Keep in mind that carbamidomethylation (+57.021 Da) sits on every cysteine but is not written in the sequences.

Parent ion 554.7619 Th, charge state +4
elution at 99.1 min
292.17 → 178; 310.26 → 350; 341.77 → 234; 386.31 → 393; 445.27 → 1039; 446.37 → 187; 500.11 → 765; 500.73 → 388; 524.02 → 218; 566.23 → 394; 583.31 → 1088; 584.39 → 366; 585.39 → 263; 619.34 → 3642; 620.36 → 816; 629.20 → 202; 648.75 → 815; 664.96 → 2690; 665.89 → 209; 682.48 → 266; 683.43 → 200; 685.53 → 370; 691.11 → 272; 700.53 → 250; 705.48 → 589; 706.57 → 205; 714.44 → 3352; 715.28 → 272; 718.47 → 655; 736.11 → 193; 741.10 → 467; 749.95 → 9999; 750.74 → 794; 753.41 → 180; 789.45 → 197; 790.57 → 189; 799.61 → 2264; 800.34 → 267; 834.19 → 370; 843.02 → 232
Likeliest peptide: SGESEDTTIADLAVAVSSGQIK and a calcium ion in place of two protons (+37.947 Da), position not fixed by the fragments, uncertain
Measured neutral mass: 2215.018 Da
Peak labels: 445.27 = y4, 446.37 = y4 13C, 619.34 = y6, 620.36 = y6 13C, 629.20 = b12^2, 648.75 = y13^2, 664.96 = b13^2, 714.44 = b14^2, 718.47 = y7, 749.95 = b15^2, 799.61 = b16^2, 843.02 = b17^2

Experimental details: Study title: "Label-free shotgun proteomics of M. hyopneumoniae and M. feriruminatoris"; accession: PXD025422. The study covers Mesomycoplasma hyopneumoniae 232 and Mycoplasma feriruminatoris. Conditions of this sample: strain: 232; material: cells; medium: Hayflick medium without glucose with 0.5% sodium pyruvate; time: 48 h growth. Protease for the digest: trypsin. Instrument and fragmentation method: LTQ Orbitrap Velos, CID. Fragment m/z values are accurate only to about 0.5.